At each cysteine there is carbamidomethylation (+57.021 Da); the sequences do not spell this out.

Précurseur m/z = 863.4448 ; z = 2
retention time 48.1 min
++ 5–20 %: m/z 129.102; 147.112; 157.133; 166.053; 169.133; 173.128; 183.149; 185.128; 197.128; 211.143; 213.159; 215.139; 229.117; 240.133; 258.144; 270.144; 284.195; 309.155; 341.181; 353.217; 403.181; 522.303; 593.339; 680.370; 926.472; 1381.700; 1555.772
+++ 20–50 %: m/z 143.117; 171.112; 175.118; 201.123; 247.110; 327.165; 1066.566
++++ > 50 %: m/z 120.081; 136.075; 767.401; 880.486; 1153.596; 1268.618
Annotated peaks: y1+ at 175.118 | y4+ at 522.303 | y5+ at 593.339 | y6+ at 680.370 | y7+ at 767.401 | y8+ at 880.486 | y9+ at 1066.566 | y10+ at 1153.596 | y11+ at 1268.618 | y12+ at 1381.700 | y14+ at 1555.772 | b2+ at 171.112 | b3+ at 258.144 | b3-H2O+ at 240.133 | b4-H2O+ at 327.165 | a2+ at 143.117 | internal SI-CO at 173.128 | internal SI at 201.123 | internal ID at 229.117 | internal SSID at 403.181 | F immonium at 120.081
ID: VASSIDSWLSSASFIR - 99%
PTMs: none | Precursor neutral mass: 1724.875 Da

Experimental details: Sample details: organism: Homo sapiens; material: ancient dental calculus; protein fraction: insoluble (GuHCl). The peptides come from proteins digested with trypsin.